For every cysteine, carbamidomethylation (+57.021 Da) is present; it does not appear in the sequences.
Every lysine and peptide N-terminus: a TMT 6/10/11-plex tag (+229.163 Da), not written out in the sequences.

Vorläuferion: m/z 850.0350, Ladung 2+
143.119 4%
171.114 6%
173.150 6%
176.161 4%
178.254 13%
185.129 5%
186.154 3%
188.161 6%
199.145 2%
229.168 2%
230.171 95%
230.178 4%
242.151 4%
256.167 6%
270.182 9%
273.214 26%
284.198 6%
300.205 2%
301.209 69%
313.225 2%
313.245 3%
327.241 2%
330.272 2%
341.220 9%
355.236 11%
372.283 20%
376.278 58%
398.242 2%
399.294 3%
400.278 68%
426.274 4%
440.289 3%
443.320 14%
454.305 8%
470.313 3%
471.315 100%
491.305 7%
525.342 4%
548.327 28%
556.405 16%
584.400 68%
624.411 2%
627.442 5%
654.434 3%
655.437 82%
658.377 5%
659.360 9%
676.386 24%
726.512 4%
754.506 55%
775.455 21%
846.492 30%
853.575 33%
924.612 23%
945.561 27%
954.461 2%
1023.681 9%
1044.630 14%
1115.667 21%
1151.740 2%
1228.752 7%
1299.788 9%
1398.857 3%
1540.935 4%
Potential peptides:
1. AVAIAVVAVQGDK	0.99
Elemental formula: C71[13C]8H137N17[15N]2O21; Precursor error: +6.4 ppm; Explained intensity: 92%; Bond coverage: 12 of 12; Protein: Uncharacterized protein (Dhaf_3720, B8FRH6); Organism: Desulfitobacterium hafniense; Order not fixed by the main ion series: none
Peak identities: 471.315 b3, 230.171 tag ion, 655.437 b5, 301.209 b1, 584.400 b4, 400.278 b2, 376.278 y1, 754.506 b6, 853.575 b7, 846.492 y6, 548.327 y3, 945.561 y7, 273.214 a1, 676.386 y4, 924.612 b8, 1115.667 y9, 775.455 y5, 372.283 a2, 556.405 a4, 1044.630 y8, 443.320 a3, 355.236 VAIA internal, 659.360 y4-NH3, 341.220 AVVA internal, 270.182 AVV internal, 1023.681 b9, 1299.788 y11, 491.305 y2, 1228.752 y10, 256.167 AIA internal, 171.114 VA internal, 284.198 VAI internal, 627.442 a5, 185.129 AI internal, 658.377 y4-H2O, 143.119 VA-CO internal, 726.512 a6, 1398.857 y12, 1151.740 b10, 199.145 VV internal, 398.242 VAVQ internal

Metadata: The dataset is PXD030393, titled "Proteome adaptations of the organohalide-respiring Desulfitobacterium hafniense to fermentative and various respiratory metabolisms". Origin (species): Desulfitobacterium hafniense DCB-2. Experimental condition: strain: DCB-2; material: cells; extract: OFF-Gel peptide fraction; fraction: 07. The proteins were cleaved with trypsin. Fragmentation: HCD; instrument: Orbitrap Fusion Lumos.